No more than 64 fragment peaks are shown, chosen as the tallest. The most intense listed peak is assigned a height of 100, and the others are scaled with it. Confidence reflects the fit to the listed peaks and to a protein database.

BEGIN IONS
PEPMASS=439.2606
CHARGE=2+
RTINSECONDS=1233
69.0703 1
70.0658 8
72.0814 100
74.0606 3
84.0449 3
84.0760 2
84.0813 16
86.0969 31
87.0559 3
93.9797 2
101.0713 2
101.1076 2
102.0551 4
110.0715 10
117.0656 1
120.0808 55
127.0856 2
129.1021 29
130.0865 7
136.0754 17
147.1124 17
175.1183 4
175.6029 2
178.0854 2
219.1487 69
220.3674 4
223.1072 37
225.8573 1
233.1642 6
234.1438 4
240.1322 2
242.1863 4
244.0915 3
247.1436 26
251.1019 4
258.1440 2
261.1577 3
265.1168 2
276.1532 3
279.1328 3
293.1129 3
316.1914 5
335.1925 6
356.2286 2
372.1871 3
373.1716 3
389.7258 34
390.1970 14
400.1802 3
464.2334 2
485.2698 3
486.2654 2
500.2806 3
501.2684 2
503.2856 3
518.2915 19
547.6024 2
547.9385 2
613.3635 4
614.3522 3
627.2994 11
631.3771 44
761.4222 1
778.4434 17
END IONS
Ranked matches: {"VFLKNEK": "firm"}
Error: -0.3 ppm | Explained intensity: 79% | Protein match: Inorganic pyrophosphatase (PPA1, Q15181) | Protein positions: 19-25 | Organism: Homo sapiens | Measured neutral mass: 876.507 Da | Residues whose order the peaks leave open: none
Interpreted peaks: 72.0814 (immonium V); 84.0449 (immonium E-H2O); 84.0813 (immonium K-NH3); 86.0969 (immonium L/I); 87.0559 (immonium N); 101.1076 (immonium K); 102.0551 (immonium E); 120.0808 (immonium F); 129.1021 (y1-H2O); 130.0865 (y1-NH3); 147.1124 (y1); 219.1487 (a2); 233.1642 (internal-FL-CO); 242.1863 (internal-LK); 244.0915 (internal-NE); 247.1436 (b2); 258.1440 (y2-H2O); 261.1577 (internal-FL); 276.1532 (y2); 316.1914 (y5++); 356.2286 (internal-LKN); 372.1871 (y3-H2O); 373.1716 (y3-NH3); 389.7258 (y6++); 390.1970 (y3); 485.2698 (internal-LKNE); 500.2806 (y4-H2O); 501.2684 (y4-NH3); 518.2915 (y4); 613.3635 (y5-H2O); 614.3522 (y5-NH3); 631.3771 (y5); 761.4222 (y6-NH3); 778.4434 (y6)

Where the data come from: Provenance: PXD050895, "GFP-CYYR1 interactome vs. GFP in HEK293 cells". Sample from Homo sapiens. Sample details: strain: HEK293; material: cell lysate; extract: GFP-Trap affinity pull-down. Protease: trypsin. Fragmentation was carried out by HCD, with Q Exactive HF-X as the instrument.